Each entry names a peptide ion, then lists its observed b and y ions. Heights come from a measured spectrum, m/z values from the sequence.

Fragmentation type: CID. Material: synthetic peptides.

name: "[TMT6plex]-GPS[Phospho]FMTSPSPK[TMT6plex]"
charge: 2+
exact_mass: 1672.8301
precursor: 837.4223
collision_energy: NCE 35
mzs: [287.192,372.726,376.276,384.244,473.328,488.770,551.243,560.361,562.305,657.413,694.330,698.311,744.445,829.352,845.493,930.399,976.534,1017.431,1114.484,1123.602,1201.516,1290.600,1298.569,1387.653]
intensities: [4,2,27,4,42,2,3,10,2,50,2,4,100,27,12,1,11,3,6,31,6,3,8,3]
annotation: ["b1","y5++","y1","b2","y2","y7++","b3","y3","y8++","y4","y10++","b4","y5","b5","y6","b6","y7","b7","b8","y8","b9","y9","b10","y10"]

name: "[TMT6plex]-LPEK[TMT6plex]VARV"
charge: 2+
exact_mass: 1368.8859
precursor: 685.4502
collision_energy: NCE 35
mzs: [274.187,343.254,345.224,401.279,444.293,463.807,465.800,513.342,514.327,548.860,569.350,626.911,801.551,926.608,930.593,1025.676,1027.646,1096.713]
intensities: [1,39,2,4,2,1,1,3,28,5,15,62,17,1,2,2,100,4]
annotation: ["y2","b1","y3","y5++","y4","b4++","y6++","b5++","y7++","b6++","b3","b7++","y5","b4","y6","b5","y7","b6"]

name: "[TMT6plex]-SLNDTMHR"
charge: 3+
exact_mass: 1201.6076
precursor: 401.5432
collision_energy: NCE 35
mzs: [156.593,175.119,222.113,272.637,312.178,317.202,330.150,387.172,430.286,443.218,514.755,544.266,659.293,760.404]
intensities: [6,22,6,72,72,17,28,33,44,100,17,72,83,11]
annotation: ["y2++","y1","y3++","y4++","y2","b1","y5++","y6++","b2","y3","b7++","y4","y5","b5"]

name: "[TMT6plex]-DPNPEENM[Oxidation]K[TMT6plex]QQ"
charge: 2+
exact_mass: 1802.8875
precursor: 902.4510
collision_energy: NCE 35
mzs: [345.197,556.293,624.808,632.393,730.356,765.387,782.388,829.416,911.431,1022.514,1248.609,1459.705]
intensities: [100,33,11,11,33,22,33,89,22,22,33,78]
annotation: ["b1","b3","y8++","y3","y10++","b9++","b5","b10++","b6","y6","y8","y10"]

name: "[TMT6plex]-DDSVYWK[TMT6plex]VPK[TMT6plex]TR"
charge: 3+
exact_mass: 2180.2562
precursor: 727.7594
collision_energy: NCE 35
mzs: [276.167,345.197,365.742,415.276,460.224,547.256,593.905,633.424,646.325,676.866,686.945,730.477,768.477,774.927,809.388,818.011,829.546,861.527,919.040,953.556,995.467,1004.080,1186.804,1352.725,1372.883,1451.793,1535.946]
intensities: [1,25,7,4,37,10,7,8,16,85,33,8,22,4,14,5,18,100,22,7,21,41,3,4,3,4,1]
annotation: ["y2","b1","y4++","y5++","b2","b3","y6++","y3","b4","b7++","y7++","y4","y8++","b9++","b5","y9++","y5","y10++","y11++","b10++","b6","b11++","y6","b7","y7","b8","y8"]

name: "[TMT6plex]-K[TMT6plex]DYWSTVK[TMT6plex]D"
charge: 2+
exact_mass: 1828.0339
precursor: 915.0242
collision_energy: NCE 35
mzs: [491.303,526.302,587.428,590.371,620.342,669.877,691.419,702.455,778.451,848.505,865.518,964.530,1051.598,1127.593,1138.630,1239.677,1242.620,1338.746]
intensities: [22,1,23,8,4,4,11,100,25,100,20,15,17,78,8,9,22,19]
annotation: ["y2","b4++","b1","y3","b6++","b7++","y4","b2","y5","b8++","b3","y6","b4","y7","b5","b6","y8","b7"]

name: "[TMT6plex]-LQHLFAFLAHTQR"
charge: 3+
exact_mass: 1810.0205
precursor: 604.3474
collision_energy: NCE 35
mzs: [271.146,303.178,304.690,306.664,343.254,361.232,363.206,404.225,434.766,436.741,470.284,471.313,472.259,541.284,543.819,545.793,608.372,612.321,635.879,670.865,704.409,721.456,725.405,734.894,754.932,818.962,868.524,872.474,939.561,943.511,1086.630,1090.579,1270.751]
intensities: [3,3,25,2,14,46,3,14,51,5,100,37,8,36,32,10,27,37,17,3,15,12,42,3,8,5,3,20,3,19,2,15,3]
annotation: ["y4++","y2","b3++","y5++","b1","b4++","y6++","y3","b5++","y7++","b6++","b2","y8++","y4","b7++","y9++","b3","y5","b9++","y11++","b10++","b4","y6","y12++","b11++","b12++","b5","y7","b6","y8","b7","y9","b9"]